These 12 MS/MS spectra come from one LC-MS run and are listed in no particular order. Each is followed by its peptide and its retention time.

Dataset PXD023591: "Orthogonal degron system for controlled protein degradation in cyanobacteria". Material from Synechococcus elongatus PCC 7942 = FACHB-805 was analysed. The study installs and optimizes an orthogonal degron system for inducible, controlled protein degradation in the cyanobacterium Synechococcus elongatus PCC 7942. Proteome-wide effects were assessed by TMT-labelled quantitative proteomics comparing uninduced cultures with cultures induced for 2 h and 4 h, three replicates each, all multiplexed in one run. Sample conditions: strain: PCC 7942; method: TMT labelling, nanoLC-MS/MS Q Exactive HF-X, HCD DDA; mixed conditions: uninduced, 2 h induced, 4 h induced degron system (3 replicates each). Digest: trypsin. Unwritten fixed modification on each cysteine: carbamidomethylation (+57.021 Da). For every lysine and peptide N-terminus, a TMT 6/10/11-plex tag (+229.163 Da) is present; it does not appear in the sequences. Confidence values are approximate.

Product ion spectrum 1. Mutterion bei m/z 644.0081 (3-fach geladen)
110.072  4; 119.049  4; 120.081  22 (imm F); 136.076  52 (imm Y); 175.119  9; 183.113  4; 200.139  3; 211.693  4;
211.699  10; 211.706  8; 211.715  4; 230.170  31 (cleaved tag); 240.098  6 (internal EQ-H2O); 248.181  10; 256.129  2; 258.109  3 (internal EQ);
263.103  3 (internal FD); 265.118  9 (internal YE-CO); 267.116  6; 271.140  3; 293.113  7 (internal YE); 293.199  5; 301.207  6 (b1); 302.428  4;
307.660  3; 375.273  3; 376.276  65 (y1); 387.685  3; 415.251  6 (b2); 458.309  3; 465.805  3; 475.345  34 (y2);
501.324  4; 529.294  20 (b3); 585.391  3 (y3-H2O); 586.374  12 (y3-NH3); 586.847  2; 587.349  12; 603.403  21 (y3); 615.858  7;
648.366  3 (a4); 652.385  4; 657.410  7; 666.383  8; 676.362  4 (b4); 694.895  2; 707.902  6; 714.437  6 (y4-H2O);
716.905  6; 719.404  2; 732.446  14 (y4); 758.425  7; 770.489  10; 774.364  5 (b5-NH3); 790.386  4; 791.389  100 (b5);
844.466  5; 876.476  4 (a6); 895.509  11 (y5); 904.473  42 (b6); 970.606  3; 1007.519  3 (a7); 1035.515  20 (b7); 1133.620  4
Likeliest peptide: ANNFDLMYEQVK
Probability correct: 99%
Alternative assignments: n/a
RT: 67.0 min

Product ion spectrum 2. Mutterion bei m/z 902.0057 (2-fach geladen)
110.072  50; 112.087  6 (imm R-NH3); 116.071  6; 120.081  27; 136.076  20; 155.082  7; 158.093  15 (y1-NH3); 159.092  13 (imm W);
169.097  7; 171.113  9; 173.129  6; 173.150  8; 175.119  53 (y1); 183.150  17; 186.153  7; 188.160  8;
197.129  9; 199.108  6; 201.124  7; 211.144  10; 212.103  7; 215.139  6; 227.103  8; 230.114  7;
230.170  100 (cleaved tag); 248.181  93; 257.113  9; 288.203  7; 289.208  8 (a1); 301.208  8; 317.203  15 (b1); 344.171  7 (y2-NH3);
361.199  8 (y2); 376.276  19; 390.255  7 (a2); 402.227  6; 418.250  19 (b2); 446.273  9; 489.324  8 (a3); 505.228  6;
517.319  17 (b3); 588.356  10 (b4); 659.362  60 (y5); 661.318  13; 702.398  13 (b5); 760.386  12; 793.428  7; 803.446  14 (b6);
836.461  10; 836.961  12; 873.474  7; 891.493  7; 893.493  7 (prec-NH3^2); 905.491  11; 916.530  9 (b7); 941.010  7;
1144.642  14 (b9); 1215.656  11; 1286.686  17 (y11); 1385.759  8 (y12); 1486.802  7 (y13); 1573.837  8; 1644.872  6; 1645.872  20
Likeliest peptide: STVANTLLDALNWR
Probability correct: 99%
Alternative assignments: n/a
RT: 91.4 min

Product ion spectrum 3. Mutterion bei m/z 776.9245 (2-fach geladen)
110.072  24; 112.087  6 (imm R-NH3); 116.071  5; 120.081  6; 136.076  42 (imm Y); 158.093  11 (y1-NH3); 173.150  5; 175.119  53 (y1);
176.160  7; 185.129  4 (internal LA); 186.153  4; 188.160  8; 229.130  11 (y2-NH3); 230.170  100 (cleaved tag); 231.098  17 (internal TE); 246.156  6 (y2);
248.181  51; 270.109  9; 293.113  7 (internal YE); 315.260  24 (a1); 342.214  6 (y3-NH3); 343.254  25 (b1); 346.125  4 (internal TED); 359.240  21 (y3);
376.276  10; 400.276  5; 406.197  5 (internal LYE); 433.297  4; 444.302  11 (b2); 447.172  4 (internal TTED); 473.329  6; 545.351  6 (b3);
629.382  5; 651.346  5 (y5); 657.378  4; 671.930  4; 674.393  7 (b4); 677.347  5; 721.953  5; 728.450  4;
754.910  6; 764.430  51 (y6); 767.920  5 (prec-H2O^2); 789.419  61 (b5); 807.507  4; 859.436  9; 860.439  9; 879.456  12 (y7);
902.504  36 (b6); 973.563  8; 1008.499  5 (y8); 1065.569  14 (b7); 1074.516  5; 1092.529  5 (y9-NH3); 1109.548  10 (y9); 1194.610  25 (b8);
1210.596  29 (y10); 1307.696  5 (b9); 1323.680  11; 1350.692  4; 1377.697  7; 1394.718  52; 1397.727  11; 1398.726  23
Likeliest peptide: LTTEDLYELAR
Probability correct: 99%
Alternative assignments: n/a
RT: 71.5 min

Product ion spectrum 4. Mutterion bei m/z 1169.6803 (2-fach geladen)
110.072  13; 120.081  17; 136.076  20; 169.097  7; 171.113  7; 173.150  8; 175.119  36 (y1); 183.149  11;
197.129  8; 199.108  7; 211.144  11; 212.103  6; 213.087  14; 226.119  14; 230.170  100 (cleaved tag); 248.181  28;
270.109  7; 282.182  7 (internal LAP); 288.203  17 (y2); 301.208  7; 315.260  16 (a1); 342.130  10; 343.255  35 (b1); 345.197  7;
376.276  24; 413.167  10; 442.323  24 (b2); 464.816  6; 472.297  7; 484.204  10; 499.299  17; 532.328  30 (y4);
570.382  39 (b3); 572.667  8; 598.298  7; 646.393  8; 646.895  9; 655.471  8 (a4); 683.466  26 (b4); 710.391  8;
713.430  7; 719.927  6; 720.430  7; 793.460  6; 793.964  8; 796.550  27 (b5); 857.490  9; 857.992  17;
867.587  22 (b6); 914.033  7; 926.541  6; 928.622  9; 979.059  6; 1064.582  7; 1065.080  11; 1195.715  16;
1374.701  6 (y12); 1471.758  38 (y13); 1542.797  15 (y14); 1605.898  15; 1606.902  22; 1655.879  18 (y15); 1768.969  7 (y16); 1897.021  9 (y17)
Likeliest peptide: LVQILAPQGTQEAIDMILR
Probability correct: 99%
Alternative assignments: n/a
RT: 104.6 min

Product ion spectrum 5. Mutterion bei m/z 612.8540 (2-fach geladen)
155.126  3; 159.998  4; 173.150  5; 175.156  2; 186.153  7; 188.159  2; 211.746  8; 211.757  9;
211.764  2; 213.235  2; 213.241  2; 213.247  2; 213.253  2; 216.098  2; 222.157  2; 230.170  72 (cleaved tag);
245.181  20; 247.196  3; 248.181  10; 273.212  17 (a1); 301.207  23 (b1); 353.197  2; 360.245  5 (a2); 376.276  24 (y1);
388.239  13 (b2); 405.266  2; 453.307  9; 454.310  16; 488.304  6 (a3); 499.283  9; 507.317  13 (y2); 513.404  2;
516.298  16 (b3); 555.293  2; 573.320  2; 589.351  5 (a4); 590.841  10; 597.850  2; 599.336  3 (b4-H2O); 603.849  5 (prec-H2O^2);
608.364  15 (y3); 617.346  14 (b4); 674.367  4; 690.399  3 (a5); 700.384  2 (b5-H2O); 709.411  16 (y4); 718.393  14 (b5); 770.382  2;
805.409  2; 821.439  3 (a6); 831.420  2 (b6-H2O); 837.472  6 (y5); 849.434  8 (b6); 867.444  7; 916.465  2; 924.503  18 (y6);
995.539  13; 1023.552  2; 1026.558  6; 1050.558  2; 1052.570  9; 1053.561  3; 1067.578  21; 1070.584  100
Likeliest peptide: ASQTTMK
Probability correct: 99%
Alternative assignments: n/a
RT: 21.2 min

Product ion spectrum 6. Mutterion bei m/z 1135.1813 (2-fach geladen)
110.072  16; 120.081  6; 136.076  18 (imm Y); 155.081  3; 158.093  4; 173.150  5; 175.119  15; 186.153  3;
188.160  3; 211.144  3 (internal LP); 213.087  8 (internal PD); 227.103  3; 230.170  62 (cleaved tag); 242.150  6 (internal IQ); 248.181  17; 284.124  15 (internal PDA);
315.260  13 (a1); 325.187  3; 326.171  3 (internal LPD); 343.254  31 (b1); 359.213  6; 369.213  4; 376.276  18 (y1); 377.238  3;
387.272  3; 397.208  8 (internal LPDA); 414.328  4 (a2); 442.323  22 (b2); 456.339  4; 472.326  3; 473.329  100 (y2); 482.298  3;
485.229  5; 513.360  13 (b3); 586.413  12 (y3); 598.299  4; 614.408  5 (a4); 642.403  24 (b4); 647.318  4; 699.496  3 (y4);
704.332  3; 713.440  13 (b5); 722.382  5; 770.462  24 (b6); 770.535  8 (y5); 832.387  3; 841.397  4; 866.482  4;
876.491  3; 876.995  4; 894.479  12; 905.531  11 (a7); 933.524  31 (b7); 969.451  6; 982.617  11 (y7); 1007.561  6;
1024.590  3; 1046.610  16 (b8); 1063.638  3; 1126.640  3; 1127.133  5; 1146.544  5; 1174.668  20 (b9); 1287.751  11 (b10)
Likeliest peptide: LVAEAGYIQLPDALLPK
Probability correct: 99%
Alternative assignments: n/a
RT: 94.5 min

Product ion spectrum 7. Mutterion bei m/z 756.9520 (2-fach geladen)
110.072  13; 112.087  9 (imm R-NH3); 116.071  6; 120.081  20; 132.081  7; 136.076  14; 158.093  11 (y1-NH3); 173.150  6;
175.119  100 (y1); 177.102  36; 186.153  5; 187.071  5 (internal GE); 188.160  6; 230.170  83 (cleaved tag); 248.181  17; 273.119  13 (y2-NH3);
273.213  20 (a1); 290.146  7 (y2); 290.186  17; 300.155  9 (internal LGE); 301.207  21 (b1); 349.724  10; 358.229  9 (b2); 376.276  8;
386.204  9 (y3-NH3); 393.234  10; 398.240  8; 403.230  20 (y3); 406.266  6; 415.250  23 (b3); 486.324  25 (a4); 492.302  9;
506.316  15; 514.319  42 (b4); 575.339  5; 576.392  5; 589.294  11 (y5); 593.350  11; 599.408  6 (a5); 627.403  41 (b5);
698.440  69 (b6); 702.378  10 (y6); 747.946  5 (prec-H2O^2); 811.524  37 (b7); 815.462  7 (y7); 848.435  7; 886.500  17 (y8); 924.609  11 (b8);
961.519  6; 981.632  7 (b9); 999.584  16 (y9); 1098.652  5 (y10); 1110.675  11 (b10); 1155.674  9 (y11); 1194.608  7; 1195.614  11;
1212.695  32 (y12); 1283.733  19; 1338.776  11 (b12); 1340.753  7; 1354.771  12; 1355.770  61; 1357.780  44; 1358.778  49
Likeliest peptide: AGGVIAILGELDR
Probability correct: 99%
Alternative assignments: n/a
RT: 87.4 min

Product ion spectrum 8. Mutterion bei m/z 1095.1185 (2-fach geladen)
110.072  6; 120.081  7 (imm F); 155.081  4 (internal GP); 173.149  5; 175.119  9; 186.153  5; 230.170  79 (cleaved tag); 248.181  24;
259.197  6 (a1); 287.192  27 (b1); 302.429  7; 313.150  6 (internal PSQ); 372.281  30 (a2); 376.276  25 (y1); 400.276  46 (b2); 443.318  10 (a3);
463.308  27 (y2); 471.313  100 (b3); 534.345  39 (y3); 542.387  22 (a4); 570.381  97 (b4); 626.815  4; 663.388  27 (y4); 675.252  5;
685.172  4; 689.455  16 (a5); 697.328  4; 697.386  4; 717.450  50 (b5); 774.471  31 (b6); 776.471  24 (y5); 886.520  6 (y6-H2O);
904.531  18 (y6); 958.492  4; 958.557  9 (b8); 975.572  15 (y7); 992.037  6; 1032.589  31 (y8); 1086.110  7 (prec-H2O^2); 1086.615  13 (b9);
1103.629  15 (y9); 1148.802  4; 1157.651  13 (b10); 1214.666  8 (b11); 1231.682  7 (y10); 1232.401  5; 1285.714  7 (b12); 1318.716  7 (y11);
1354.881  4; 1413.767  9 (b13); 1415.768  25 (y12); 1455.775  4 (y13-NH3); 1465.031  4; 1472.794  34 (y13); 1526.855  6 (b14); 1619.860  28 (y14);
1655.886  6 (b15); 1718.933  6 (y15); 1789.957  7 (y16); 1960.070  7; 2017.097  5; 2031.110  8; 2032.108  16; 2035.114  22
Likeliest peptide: GIAVFGPSQAGAQIEASK
Probability correct: 99%
Alternative assignments: n/a
RT: 66.0 min

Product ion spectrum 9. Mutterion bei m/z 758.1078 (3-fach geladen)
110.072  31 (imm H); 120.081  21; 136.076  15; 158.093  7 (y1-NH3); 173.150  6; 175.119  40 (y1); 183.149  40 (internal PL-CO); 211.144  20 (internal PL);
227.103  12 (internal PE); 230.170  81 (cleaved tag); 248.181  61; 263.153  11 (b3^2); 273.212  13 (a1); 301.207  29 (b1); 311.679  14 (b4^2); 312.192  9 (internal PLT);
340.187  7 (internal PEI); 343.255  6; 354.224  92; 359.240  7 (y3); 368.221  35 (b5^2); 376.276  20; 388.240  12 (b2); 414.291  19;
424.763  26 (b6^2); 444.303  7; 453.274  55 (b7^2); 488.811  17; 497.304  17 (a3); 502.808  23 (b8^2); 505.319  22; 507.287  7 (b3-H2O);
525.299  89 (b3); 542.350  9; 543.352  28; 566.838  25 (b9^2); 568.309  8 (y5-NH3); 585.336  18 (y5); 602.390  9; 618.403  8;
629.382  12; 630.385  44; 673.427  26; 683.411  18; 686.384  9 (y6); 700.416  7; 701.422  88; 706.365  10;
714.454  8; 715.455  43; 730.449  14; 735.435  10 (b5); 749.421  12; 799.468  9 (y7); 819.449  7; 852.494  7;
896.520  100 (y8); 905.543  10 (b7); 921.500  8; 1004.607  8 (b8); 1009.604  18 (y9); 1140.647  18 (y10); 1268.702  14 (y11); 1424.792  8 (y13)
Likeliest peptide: ASHPLLGVQMLPLTPEIAR
Probability correct: 99%
Alternative assignments: n/a
Looks chimeric with: SEM[Oxidation]LLTMADCGVPIEK, charge 3, m/z 756.73; its peaks: 376.276 is y1 | 505.319 is y2 | 618.403 is y3 | 706.365 is b4 | 715.455 is y4 | 819.449 is b5
RT: 73.9 min

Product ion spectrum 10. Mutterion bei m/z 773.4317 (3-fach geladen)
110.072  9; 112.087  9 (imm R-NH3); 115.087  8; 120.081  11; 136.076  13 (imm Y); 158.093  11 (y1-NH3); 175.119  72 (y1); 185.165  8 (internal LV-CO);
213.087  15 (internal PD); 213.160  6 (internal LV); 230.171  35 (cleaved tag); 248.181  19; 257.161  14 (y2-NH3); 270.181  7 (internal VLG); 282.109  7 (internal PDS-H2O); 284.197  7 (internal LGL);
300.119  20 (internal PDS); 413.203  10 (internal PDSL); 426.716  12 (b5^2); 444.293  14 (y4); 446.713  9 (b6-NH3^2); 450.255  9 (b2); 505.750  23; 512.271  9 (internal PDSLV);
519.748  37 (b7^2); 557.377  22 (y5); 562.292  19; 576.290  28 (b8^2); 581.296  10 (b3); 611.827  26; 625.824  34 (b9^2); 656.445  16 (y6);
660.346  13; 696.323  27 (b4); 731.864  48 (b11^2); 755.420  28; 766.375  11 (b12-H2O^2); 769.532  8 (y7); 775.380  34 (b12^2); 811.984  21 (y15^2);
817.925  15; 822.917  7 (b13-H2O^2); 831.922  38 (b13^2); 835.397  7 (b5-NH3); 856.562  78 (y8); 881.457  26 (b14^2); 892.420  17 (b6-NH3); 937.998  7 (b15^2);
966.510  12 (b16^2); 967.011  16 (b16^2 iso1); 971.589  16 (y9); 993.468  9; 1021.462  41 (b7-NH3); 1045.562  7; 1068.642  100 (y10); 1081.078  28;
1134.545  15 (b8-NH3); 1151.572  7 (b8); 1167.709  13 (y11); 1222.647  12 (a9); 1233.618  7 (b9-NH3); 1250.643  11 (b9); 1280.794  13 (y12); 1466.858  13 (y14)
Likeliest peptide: GYMDRGELVPDSLVLGLVR
Probability correct: 99%
Alternative assignments: n/a
RT: 82.0 min

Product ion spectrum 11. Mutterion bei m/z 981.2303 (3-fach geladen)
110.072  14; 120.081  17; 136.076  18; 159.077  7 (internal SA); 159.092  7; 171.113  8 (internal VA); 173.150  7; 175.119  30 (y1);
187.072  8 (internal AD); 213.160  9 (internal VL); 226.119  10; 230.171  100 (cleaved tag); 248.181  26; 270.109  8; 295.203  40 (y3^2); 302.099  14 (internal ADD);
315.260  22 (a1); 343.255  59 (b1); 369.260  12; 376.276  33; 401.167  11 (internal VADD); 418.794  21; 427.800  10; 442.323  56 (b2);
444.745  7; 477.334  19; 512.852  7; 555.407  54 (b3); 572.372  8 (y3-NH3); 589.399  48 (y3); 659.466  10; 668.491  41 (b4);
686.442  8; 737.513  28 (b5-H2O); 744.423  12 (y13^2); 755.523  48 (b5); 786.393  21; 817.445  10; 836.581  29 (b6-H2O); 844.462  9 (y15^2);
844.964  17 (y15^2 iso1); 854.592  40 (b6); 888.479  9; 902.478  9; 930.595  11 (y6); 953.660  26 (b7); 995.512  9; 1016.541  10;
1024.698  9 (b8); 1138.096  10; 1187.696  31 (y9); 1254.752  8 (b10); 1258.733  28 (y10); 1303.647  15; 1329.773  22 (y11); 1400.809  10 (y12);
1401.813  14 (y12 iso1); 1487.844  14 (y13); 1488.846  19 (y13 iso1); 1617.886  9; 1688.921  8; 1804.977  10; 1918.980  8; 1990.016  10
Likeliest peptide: LVLLSVVADDAESAAAGAELLDKGR
Probability correct: 99%
Alternative assignments: n/a
RT: 102.5 min

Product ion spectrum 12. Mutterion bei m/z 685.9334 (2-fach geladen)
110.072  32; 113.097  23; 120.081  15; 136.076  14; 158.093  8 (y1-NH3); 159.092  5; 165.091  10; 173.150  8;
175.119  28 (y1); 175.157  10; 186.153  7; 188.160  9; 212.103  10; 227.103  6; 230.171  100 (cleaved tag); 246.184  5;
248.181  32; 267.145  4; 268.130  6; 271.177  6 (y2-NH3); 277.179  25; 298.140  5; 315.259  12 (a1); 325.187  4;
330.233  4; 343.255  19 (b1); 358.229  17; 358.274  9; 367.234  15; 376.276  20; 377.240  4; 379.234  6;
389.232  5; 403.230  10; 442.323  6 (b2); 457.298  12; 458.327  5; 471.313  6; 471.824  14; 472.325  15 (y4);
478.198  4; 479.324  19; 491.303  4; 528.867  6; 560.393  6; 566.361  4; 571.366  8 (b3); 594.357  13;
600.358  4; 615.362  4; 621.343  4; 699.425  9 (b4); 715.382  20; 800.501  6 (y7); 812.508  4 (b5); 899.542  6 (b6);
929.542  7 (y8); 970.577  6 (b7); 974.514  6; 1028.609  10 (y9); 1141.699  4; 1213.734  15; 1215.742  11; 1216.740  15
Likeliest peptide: LVEQLSAILR
Probability correct: 99%
Alternative assignments: n/a
RT: 84.1 min